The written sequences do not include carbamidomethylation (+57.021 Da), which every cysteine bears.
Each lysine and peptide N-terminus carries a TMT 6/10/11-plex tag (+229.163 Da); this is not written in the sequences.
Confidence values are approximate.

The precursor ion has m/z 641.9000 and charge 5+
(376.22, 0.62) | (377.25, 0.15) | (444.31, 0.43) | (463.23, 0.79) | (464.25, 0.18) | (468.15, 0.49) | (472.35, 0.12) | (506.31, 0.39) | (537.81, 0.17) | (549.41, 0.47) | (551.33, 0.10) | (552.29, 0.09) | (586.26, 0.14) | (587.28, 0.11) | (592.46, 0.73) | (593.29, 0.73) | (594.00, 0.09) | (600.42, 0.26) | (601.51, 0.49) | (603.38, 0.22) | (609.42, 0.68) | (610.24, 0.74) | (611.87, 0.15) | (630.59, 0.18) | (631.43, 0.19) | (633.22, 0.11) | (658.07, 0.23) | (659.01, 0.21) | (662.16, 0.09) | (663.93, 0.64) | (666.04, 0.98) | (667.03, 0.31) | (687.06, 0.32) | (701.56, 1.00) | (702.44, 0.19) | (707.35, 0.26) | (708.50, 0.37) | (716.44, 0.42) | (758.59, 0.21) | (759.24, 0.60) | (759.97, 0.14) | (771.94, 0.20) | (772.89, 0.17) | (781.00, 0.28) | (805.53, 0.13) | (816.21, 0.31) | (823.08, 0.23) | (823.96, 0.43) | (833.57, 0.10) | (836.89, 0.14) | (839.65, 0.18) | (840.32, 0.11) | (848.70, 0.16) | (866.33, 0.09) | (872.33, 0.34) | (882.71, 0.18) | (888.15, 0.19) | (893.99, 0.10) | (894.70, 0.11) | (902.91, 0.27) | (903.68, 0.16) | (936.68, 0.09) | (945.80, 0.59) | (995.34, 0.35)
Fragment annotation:
| m/z | ion |
|---|---|
| 376.22 | y1 |
| 463.23 | y2 |
| 592.46 | y3 |
| 716.44 | y10 2+ |
| 781.00 | y11 2+ |
| 902.91 | y13 2+ |
| 601.51 | b6 2+ |
| 666.04 | b7 2+ |
| 701.56 | b8 2+ |
| 888.15 | b11 2+ |
| 945.80 | b12 2+ |
| 995.34 | b13 2+ |
| 377.25 | y1 iso1 |
| 464.25 | y2 iso1 |
Sequence: KVEEEQEADEEDVS[+79.9663]EEEAESK (confidence 90%); KVEEEQEADEEDVSEEEAES[+79.9663]K (confidence 5%)
Localization is not certain.
Modified residues: phosphorylation on S14 | Calculated mass: 3204.4691 Da | Error: -1.7 ppm | Cleavages seen: 10 of 20 | Protein match: Thioredoxin-related transmembrane protein 1 (TMX1, Q9H3N1) | Protein positions: 234-254 | Organism: Homo sapiens | Neutral mass: 3204.464 Da | Order not fixed by the main ion series: K1-Q6, D9-E10, S14-A18

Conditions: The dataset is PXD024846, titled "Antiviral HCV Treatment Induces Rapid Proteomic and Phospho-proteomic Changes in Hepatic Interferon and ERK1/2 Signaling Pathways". Sample source (organism): Homo sapiens. Lysates reduced, alkylated, methanol/chloroform precipitated, LysC/trypsin digested, TMT10plex labelled, pooled; Fe-NTA phosphopeptide enrichment; nanoLC C18 Orbitrap, SPS-MS3 (HCD) and a second HCD-MS2 ion-trap analysis. Experimental condition: material: liver biopsy; clinical group: chronic hepatitis C virus infection; treatment: before and after direct-acting antiviral therapy mixed in TMT plex. Acquisition instrument: Orbitrap Fusion. Fragments were measured at unit resolution, so match them within 0.5 m/z.